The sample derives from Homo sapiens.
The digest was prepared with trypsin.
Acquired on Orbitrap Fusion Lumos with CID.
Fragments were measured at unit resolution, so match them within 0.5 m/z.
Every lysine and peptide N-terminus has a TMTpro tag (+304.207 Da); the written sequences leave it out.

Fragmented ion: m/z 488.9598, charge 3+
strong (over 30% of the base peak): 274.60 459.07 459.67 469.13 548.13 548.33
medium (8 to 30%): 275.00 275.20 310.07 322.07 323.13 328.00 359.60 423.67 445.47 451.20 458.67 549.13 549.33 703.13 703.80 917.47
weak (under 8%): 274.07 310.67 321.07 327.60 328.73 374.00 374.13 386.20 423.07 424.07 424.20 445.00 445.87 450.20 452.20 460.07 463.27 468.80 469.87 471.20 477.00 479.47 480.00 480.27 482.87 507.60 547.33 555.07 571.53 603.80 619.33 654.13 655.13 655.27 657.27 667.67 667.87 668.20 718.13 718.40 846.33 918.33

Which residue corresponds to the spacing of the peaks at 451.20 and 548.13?
A gap of 96.93 fits proline (P), residue mass 97.05.

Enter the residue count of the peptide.
Its length is 8 residues.

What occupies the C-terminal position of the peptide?
K = lysine.

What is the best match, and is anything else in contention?
1. LNDAQAPK, probability 95%

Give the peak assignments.
ion	m/z
y(1)	451.20
y(2)	548.13
y(2)^2+	274.60
y(3)^2+	310.07
y(4)^2+	374.13
b(4)	718.40
b(4)^2+	359.60
b(5)	846.33
b(5)^2+	423.67
b(6)	917.47
b(6)^2+	459.07
y(1) 13C	452.20
b(6) 13C	918.33

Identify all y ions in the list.
y1, y2, y3 and y4.